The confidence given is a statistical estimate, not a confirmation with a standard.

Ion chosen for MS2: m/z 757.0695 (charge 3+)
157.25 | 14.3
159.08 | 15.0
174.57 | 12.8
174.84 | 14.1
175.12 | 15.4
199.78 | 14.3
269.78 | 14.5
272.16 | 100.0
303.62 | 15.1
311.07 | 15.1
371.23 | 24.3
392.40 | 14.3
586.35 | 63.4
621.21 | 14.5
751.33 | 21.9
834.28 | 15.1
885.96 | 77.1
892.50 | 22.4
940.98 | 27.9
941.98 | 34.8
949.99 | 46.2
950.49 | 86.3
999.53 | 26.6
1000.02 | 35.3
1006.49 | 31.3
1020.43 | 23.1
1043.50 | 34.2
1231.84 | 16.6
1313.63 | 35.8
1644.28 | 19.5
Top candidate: TGLVQTVEIAGVDREDPDVKK
Match confidence: probable, 90%
Also possible: -
Mods: none
Elemental formula: C97H165N27O35
Theoretical neutral mass: 2268.1961 Da
Precursor mass error: -4.2 ppm
Explained intensity: 52%
Cleavages seen: 5 of 20
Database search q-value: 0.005
Protein: Short chain dehydrogenase (MSMEG_1011, A0QR74)
Location: 195-215
Order not shown by the fragments: T1-G2, T6-D16, P17-K21
Fragment assignments: 586.35: y5; 885.96: y16++; 949.99: y17++; 999.53: y18++; 159.08: b2; 272.16: b3; 371.23: b4; 940.98: y17-H2O++; 950.49: y17++ 13C

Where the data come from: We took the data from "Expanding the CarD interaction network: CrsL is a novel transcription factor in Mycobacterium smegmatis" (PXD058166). Sampled organism(s): Mycolicibacterium smegmatis. Sample details: material: cells; genotype: ApeB-FLAG; treatment: anhydrotetracycline induction; dose: 10 ng/mL anhydrotetracycline; time: stationary phase (24 h); medium: Middlebrook 7H9 with 0.2% glycerol and 0.05% Tween 80; extract: anti-FLAG immunoprecipitation eluate. Digestion of the proteins employed trypsin. Measured on Orbitrap Fusion Lumos (HCD).